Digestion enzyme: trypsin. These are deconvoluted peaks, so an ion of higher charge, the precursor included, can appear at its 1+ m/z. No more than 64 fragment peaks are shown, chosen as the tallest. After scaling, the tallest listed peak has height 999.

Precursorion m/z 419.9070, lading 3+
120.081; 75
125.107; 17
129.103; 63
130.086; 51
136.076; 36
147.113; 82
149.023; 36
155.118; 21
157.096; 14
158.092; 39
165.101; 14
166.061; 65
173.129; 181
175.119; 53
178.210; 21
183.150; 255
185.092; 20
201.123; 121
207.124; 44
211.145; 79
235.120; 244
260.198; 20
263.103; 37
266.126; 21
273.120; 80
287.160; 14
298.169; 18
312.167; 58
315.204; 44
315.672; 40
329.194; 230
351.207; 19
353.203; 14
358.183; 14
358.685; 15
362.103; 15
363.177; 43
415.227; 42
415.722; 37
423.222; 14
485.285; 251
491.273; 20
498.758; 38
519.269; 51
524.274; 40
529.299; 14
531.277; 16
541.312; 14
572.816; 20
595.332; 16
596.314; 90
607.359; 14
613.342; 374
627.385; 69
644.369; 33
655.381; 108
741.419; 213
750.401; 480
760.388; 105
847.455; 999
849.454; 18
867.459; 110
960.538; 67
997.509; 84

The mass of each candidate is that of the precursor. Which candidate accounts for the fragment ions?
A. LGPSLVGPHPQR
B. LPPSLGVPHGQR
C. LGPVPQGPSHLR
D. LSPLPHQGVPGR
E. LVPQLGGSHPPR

Answer: D (LSPLPHQGVPGR).

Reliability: almost certain
Marked peaks:
- 129.10: int GV-CO
- 157.10: int GV
- 158.09: y1-NH3
- 165.10: y3^2
- 173.13: a2
- 175.12: y1
- 183.15: int PL-CO
- 185.09: int SP
- 201.12: b2
- 207.12: int PH-CO
- 211.15: int PL
- 235.12: int PH
- 266.13: int HQ
- 312.17: y3-NH3
- 329.19: y3
- 353.20: y10^3
- 363.18: int PHQ
- 485.29: y5
- 519.27: int PHQGV
- 529.30: y10^2
- 572.82: y11^2
- 596.31: y6-NH3
- 613.34: y6
- 750.40: y7
- 847.46: y8
- 960.54: y9